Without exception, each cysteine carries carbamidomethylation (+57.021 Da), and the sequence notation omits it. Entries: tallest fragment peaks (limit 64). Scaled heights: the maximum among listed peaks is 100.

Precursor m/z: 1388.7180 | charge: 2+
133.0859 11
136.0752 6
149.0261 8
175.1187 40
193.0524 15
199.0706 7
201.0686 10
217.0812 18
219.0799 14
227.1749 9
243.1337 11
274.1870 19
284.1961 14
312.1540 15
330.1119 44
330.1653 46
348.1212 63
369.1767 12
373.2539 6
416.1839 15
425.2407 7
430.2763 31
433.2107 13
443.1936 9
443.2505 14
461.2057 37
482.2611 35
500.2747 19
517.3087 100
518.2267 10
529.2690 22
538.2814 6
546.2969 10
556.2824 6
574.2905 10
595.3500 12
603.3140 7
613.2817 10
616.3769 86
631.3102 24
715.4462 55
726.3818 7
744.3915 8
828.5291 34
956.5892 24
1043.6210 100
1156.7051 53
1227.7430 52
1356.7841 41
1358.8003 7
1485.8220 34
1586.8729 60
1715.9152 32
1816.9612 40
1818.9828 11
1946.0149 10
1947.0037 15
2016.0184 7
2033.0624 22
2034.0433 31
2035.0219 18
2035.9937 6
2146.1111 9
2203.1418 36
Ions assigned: 175.1187 y1; 199.0706 int(SE-H2O); 201.0686 b2-H2O; 217.0812 int(SE); 219.0799 b2; 227.1749 int(LL); 243.1337 int(EL); 274.1870 y2; 284.1961 int(LLG); 312.1540 int(SEL-H2O); 330.1119 b3-H2O; 330.1653 int(SEL); 348.1212 b3; 373.2539 y3; 430.2763 y4; 433.2107 a4; 443.1936 b4-H2O; 443.2505 int(SELL); 461.2057 b4; 517.3087 y5; 546.2969 a5; 556.2824 b5-H2O; 574.2905 b5; 603.3140 a6; 616.3769 y6; 631.3102 b6; 715.4462 y7; 726.3818 b7-H2O; 744.3915 b7; 828.5291 y8; 956.5892 y9; 1043.6210 y10; 1156.7051 y11; 1227.7430 y12; 1356.7841 y13; 1485.8220 y14; 1586.8729 y15; 1715.9152 y16; 1816.9612 y17; 1946.0149 y18; 1947.0037 y18 isotope; 2016.0184 y19-NH3; 2146.1111 y20; 2203.1418 y21
Hits:
- MSELLGLSETETEEALSQLVVSGVVR: high, 99%
Modified residues: none
Calculated monoisotopic mass: 2775.4212 Da
Precursor error: +0.1 ppm
Intensity explained: 82%
Cleavages seen: 24 of 25
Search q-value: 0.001
Precursor neutral mass: 2775.421 Da

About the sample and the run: Species in the dataset: Spodoptera frugiperda and Trichoplusia ni. The sample: strain: Sf21; material: cells; extract: tryptic peptides, high pH reversed-phase prefractionated; method: MaxQuant Andromeda peak list, HCD FTMS. The protease used was trypsin. Fragment m/z values are singly charged equivalents where a charge could be assigned, and as recorded otherwise.